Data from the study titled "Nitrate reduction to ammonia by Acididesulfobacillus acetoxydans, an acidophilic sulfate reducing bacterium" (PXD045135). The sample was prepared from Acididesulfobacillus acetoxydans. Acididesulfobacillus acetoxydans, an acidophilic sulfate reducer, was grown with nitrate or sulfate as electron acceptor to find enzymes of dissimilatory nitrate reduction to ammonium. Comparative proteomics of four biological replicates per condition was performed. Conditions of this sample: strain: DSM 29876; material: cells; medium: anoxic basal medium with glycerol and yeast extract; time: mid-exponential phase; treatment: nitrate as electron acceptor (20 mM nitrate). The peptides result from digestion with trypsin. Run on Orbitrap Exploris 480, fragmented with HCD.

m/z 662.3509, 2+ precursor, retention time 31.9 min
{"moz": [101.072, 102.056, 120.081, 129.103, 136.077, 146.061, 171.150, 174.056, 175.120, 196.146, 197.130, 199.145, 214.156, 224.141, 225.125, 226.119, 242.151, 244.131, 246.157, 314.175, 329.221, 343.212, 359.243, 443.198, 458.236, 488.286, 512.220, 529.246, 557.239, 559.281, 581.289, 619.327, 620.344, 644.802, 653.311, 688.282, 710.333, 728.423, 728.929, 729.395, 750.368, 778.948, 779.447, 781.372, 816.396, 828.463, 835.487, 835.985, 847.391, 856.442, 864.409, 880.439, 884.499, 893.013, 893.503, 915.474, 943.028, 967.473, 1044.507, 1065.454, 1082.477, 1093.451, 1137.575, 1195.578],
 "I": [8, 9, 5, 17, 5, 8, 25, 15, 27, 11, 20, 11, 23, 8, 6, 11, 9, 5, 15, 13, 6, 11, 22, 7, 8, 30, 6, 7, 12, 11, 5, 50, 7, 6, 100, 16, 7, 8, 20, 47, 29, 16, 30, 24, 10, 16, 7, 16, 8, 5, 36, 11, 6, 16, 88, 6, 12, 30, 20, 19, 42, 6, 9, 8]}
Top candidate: VSGLSVAEMFQR
Confidence in the match: 0.90
Also possible: nothing close
Error: +16.6 ppm
Taxon: Acididesulfobacillus acetoxydans
Observed mass: 1322.687 Da
Assigned peaks: 101.07 -> immonium Q, 102.06 -> immonium E, 120.08 -> immonium F, 175.12 -> y1, 226.12 -> b3-H2O, 244.13 -> b3, 581.29 -> y4, 710.33 -> y5, 781.37 -> y6, 880.44 -> y7, 967.47 -> y8, 1137.58 -> y10